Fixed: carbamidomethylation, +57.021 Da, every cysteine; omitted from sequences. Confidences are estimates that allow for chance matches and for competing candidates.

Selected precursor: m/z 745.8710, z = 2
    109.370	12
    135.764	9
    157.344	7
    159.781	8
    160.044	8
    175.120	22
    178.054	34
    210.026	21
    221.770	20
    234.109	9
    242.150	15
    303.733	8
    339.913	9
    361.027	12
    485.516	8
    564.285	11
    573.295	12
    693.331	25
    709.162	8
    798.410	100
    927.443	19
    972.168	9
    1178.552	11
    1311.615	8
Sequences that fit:
- AGLANHEPQPTAER | probable
PTMs: none | Chemical formula: C62H99N21O22 | Calculated mass: 1489.7274 Da | Precursor mass error: +0.1 ppm | Share of listed intensity explained: 53% | Bonds covered: 6 of 13 | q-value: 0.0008 | Precursor neutral mass: 1489.727 Da
Interpreted peaks: y1 (175.12), y5 (573.30), y7 (798.41), y8 (927.44), y10 (1178.55), b3 (242.15), b6 (564.29), b7 (693.33)

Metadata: The protease used was trypsin. Spectra were acquired on Orbitrap Fusion. Fragment peaks have been charge-reduced to 1+ wherever their charge could be determined.